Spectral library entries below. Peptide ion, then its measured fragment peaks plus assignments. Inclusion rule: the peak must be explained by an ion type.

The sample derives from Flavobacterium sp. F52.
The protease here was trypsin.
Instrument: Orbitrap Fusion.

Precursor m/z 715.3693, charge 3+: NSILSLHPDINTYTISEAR
297.156 | 98 b3-H2O+; 315.168 | 121 b3+; 462.230 | 279 y4+
470.739 | 77 y8++; 575.315 | 263 y5+; 602.814 | 105 b11++
653.333 | 105 b12++; 659.330 | 115 y6-NH3+; 676.362 | 778 y6+
709.699 | 288 p-NH3+++; 758.873 | 88 y13++; 776.402 | 65 b14-H2O++
839.426 | 265 y7+; 849.929 | 92 y15-H2O++; 858.934 | 345 y15++
906.475 | 85 y16-H2O++; 906.962 | 122 y16-NH3++; 915.475 | 999 y16++
972.013 | 488 y17++
Probability: 99%

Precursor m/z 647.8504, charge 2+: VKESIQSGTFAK
357.214 | 79 b3+; 365.218 | 108 y3+; 458.256 | 104 int. KESI
523.280 | 111 y5+; 557.328 | 190 b5+; 589.308 | 77 y11-H2O++
589.808 | 108 y11-NH3++; 598.316 | 959 y11++; 610.315 | 385 y6+
638.847 | 265 p-H2O++; 685.384 | 82 b6+; 721.348 | 218 y7-NH3+
738.379 | 715 y7+; 851.461 | 251 y8+; 930.482 | 81 b9+
938.488 | 712 y9+; 1067.534 | 999 y10+; 1077.565 | 73 b10+
Probability: 99%